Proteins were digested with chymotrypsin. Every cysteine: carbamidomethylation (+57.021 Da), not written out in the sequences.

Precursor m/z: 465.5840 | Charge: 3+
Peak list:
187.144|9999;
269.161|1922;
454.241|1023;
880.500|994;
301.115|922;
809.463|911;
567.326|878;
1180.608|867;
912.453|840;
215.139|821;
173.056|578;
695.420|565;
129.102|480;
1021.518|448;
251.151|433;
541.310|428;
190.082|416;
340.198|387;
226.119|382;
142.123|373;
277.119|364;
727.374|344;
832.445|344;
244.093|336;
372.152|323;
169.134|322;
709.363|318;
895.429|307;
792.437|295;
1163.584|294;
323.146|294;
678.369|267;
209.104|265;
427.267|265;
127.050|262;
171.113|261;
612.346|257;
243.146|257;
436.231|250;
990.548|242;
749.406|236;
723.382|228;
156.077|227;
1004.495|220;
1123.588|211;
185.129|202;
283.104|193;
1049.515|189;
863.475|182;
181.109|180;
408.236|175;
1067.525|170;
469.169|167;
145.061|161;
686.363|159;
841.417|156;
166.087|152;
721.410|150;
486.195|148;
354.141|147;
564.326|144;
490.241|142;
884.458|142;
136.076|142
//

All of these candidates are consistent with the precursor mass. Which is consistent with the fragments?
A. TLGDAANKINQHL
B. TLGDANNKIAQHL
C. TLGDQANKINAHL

Candidate C: TLGDQANKINAHL. b and y ions matched to peaks: 4 for A, 4 for B and 10 for C.

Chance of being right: 99%
Peak labels: 269.161: y(2) +HL, 340.198: y(3) +A, 454.241: y(4) +N, 567.326: y(5) +I, 695.420: y(6) +K, 809.463: y(7) +N, 880.500: y(8) +A, 1123.588: y(10) +DQ, 1180.608: y(11) +G, 215.139: b(2) +TL, 251.151: y(2)-H2O, 436.231: y(4)-H2O, 792.437: y(7)-NH3, 863.475: y(8)-NH3, 1163.584: y(11)-NH3, 187.144: a(2), 145.061: internal GD-CO, 171.113: internal LG, 173.056: internal GD, 181.109: internal AH-CO, 209.104: internal AH, 243.146: internal NK, 244.093: internal DQ, 301.115: internal GDQ, 323.146: internal NAH, 372.152: internal GDQA, 427.267: internal ANKI